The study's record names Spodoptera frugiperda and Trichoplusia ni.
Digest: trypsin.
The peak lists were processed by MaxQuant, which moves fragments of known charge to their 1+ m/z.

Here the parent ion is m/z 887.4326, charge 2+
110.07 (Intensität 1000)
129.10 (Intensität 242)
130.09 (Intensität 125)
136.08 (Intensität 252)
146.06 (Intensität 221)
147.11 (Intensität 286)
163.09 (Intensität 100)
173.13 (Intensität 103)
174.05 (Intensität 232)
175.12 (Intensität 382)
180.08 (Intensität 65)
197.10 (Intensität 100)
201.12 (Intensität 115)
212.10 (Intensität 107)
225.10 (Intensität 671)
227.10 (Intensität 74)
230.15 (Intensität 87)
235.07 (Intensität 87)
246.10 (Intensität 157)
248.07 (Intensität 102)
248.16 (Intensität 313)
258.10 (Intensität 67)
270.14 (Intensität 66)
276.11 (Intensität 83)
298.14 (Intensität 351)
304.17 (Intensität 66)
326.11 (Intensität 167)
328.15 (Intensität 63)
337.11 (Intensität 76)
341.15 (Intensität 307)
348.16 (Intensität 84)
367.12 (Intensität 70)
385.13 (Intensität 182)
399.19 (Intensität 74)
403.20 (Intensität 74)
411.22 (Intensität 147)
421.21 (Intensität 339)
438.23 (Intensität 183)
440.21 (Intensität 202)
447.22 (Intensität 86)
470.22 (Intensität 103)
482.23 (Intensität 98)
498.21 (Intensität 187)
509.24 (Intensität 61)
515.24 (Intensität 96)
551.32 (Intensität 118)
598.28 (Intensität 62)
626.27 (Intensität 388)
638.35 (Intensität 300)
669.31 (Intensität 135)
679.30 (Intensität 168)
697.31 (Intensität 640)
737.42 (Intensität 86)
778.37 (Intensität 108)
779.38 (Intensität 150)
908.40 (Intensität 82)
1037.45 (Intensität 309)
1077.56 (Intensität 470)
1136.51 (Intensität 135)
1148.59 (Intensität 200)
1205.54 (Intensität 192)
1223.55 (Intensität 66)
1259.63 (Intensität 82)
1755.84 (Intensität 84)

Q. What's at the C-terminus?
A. Lysine [K].

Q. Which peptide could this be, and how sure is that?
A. HSC[+57.0215]LQAPNEVSIW[+3.9949]TK (90%)

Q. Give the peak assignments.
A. 110.07 = imm(H), 129.10 = y1-H2O, 130.09 = y1-NH3, 147.11 = y1, 173.13 = int(SI-CO), 197.10 = a2, 201.12 = int(SI), 212.10 = int(PN), 225.10 = b2, 230.15 = y2-H2O, 248.07 = int(SC[+57.0215]), 248.16 = y2, 304.17 = int(IW[+3.9949]), 341.15 = int(PNE), 367.12 = b3-H2O, 385.13 = b3, 421.21 = y3-NH3, 438.23 = y3, 440.21 = int(PNEV), 470.22 = a4, 498.21 = b4, 551.32 = y4, 598.28 = a5, 626.27 = b5, 638.35 = y5, 669.31 = a6, 679.30 = b6-H2O, 697.31 = b6, 737.42 = y6, 908.40 = b8, 1037.45 = b9, 1077.56 = y9, 1136.51 = b10, 1148.59 = y10, 1205.54 = b11-H2O, 1223.55 = b11, 1259.63 = y11-NH3

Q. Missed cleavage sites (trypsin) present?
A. Missed sites: 0.